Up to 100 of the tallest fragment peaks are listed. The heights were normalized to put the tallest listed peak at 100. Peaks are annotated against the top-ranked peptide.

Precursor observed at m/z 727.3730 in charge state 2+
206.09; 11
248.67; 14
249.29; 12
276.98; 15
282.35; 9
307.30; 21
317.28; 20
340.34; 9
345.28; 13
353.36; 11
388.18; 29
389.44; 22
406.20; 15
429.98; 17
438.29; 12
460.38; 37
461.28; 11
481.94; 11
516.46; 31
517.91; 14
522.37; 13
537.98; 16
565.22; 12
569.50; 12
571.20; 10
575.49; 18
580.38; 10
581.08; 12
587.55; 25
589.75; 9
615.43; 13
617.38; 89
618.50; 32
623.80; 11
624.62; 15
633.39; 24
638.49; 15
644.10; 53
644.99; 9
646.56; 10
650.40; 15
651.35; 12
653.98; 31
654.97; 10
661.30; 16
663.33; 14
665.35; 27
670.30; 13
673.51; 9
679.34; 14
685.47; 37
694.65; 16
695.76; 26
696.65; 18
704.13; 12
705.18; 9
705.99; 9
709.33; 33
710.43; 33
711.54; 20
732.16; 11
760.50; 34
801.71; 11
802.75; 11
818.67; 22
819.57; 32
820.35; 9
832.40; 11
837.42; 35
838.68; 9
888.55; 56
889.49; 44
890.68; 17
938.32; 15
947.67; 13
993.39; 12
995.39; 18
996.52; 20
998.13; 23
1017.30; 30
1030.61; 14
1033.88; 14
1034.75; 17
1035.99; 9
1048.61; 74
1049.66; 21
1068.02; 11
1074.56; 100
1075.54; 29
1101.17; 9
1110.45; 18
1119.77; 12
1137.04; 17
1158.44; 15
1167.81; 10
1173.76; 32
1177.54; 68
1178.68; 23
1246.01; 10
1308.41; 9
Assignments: 317.28 (y3 +GLK) | 516.46 (y5 +QA) | 617.38 (y6 +T) | 888.55 (y9 +SAL) | 1048.61 (y10 +C[Carbamidomethyl]) | 1177.54 (y11 +E) | 406.20 (b3 +YLE) | 837.42 (b7) | 1030.61 (y10-18) | 249.29 (a2) | 388.18 (b3-18 or y4) | 618.50 (y6 M+1) | 1049.66 (y10 M+1) | 1178.68 (y11 M+1)
Candidate peptides:
#1 YLEC[Carbamidomethyl]SALTQAGLK - 99%
Mods: carbamidomethylation on C4; Formula: C63H104N16O21S; Monoisotopic mass: 1452.7283 Da; Precursor mass error: +2.2 ppm; Share of listed intensity explained: 25%; Stretches of unproven order: Y1-L2, S5-L7, Q9-A10, G11-K13

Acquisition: Sample details: organism: Thraustochytrium sp; strain: ATCC 26185; material: cells; treatment: NaCl 0 g/L. The proteins underwent trypsin digestion. Method used for fragmentation: CID. Fragment tolerance: 0.5 m/z.